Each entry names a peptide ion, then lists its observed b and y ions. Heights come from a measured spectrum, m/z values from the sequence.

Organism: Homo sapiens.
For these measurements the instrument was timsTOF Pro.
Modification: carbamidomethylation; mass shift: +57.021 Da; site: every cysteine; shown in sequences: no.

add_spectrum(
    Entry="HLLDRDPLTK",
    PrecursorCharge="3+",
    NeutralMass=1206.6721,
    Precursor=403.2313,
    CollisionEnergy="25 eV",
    mz=[251.150, 318.185, 361.245, 364.234, 375.698, 424.225, 458.297, 479.261, 479.272, 480.767, 531.291, 535.814, 635.362, 750.389, 960.526],
    intensity=[51, 39, 15, 14, 100, 74, 55, 47, 29, 33, 63, 64, 25, 25, 27],
    label=["b2", "b5^2+", "y3", "b3", "b6^2+", "b7^2+", "y4", "b4", "y8^2+", "b8^2+", "b9^2+", "y9^2+", "b5", "b6", "b8"]
)

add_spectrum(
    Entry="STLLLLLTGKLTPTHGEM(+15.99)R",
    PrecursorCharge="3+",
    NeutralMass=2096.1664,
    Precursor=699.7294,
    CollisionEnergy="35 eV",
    mz=[302.171, 322.154, 323.142, 415.255, 422.193, 508.218, 528.339, 529.258, 621.817, 641.423, 645.277, 672.340, 728.883, 746.325, 754.507, 785.424, 841.967, 843.378, 898.509, 944.425, 955.051, 1005.574, 1057.510, 1185.604, 1254.803],
    intensity=[36, 21, 54, 68, 31, 20, 24, 29, 24, 22, 29, 32, 55, 38, 20, 43, 21, 100, 32, 17, 22, 19, 17, 12, 19],
    label=["b3", "y2", "y5^2+", "b4", "y7^2+", "y4", "b5", "y9^2+", "y11^2+", "b6", "y5", "y12^2+", "y13^2+", "y6", "b7", "y14^2+", "y15^2+", "y7", "y16^2+", "y8", "y17^2+", "y18^2+", "y9", "y10", "b12"]
)

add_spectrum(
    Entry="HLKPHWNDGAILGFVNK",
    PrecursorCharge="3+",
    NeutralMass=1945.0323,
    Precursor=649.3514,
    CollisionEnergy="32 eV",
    mz=[251.150, 261.156, 307.182, 360.224, 379.245, 400.222, 431.263, 457.243, 476.298, 507.293, 514.757, 543.267, 564.314, 578.786, 613.357, 635.328, 667.349, 677.398, 691.870, 720.381, 784.404, 790.482, 793.915, 799.436, 843.449, 848.452, 861.519, 900.471, 904.994, 918.541, 1028.506, 1033.568, 1085.528, 1147.611, 1156.565, 1269.649, 1333.690, 1439.754],
    intensity=[37, 51, 40, 22, 27, 30, 23, 27, 32, 25, 68, 5, 19, 100, 10, 54, 24, 29, 5, 27, 26, 40, 43, 9, 31, 34, 49, 25, 21, 26, 6, 9, 21, 17, 5, 14, 11, 17],
    label=["b2", "y2", "b5^2+", "y3", "b3", "b6^2+", "y8^2+", "b7^2+", "b4", "y4", "b8^2+", "b9^2+", "y5", "b10^2+", "b5", "b11^2+", "y12^2+", "y6", "b12^2+", "b13^2+", "y14^2+", "y7", "b14^2+", "b6", "b15^2+", "y15^2+", "y8", "b16^2+", "y16^2+", "y9", "b8", "y10", "b9", "y11", "b10", "b11", "y12", "b13"]
)

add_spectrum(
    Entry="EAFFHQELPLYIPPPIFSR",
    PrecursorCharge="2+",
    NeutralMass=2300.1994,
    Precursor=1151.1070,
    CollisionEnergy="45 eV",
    mz=[632.283, 760.341, 813.462, 889.384, 926.546, 1002.468, 1089.609, 1488.752],
    intensity=[50, 73, 100, 38, 59, 56, 55, 42],
    label=["b5", "b6", "y7", "b7", "y8", "b8", "y9", "b12"]
)

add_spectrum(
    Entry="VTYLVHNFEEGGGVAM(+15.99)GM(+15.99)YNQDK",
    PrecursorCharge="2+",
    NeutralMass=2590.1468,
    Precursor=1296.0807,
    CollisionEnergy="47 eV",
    mz=[262.140, 504.241, 576.339, 713.398, 827.441, 871.361, 1089.434, 1232.595],
    intensity=[100, 68, 49, 62, 55, 33, 80, 78],
    label=["y2", "y4", "b5", "b6", "b7", "y7", "y9", "b10"]
)